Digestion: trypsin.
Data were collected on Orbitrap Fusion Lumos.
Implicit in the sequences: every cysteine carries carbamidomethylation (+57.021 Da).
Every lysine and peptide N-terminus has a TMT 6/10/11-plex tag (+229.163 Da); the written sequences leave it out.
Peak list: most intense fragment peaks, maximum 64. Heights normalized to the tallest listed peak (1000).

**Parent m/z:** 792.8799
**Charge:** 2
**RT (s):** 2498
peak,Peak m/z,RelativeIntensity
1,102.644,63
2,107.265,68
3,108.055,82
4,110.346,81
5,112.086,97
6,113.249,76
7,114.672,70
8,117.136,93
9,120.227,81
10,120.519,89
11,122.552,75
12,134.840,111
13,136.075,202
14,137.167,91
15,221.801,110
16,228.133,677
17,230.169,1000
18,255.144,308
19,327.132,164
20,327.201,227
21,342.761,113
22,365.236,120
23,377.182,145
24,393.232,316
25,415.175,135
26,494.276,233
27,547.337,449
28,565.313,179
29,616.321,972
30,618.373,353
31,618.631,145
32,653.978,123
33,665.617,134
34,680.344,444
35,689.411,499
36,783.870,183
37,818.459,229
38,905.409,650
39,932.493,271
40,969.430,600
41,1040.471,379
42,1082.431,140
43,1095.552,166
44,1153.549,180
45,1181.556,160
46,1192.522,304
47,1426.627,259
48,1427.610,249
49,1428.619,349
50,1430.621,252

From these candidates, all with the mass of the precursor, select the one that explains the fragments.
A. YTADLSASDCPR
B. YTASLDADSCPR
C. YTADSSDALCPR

Answer: C
Matched b and y ions: 7 for A, 5 for B and 10 for C.

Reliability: high, 99%
Peak annotations: 112.086 imm(R-NH3) | 136.075 imm(Y) | 230.169 intact tag | 255.144 y2-NH3 | 365.236 a1 | 393.232 b1 | 415.175 y3-NH3 | 494.276 b2 | 565.313 b3 | 616.321 y5 | 680.344 b4 | 783.870 p-H2O^2 | 905.409 y8 | 969.430 b7 | 1040.471 b8 | 1153.549 b9 | 1192.522 y11